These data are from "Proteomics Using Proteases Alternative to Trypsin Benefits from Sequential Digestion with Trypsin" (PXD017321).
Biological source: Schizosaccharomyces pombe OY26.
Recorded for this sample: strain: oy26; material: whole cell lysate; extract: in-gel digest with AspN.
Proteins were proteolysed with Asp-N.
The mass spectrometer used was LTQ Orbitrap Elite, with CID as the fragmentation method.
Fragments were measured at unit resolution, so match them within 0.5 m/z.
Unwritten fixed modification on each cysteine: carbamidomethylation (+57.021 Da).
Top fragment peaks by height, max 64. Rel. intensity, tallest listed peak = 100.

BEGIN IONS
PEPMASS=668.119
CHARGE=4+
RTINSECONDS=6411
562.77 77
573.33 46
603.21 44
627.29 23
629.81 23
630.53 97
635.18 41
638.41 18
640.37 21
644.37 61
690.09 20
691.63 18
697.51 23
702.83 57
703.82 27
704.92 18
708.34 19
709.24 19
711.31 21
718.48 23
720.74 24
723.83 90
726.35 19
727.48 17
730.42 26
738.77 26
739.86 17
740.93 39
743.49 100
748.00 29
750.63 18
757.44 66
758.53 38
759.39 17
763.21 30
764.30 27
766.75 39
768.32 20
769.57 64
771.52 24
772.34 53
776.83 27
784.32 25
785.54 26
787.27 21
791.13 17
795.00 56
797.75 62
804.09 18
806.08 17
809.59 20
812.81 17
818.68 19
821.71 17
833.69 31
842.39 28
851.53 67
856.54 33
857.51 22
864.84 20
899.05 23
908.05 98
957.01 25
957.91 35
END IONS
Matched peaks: y4 (573.33), y5 (644.37), y6 (757.44), y7 (856.54), y14++ (833.69), y19+++ (766.75), b16++ (957.01), y6 13C (758.53), y7 13C (857.51)
Peptide call: DEQKLNLYLARNELIVLANHFR (90%)
Mods: none
Monoisotopic mass: 2668.4449 Da
Intensity explained: 16%
From protein: Probable ubiquitin carboxyl-terminal hydrolase 2 (ubp2, Q9P3U0)
Position in protein: 254-275
Protein's organism: Schizosaccharomyces pombe
Observed mass: 2668.447 Da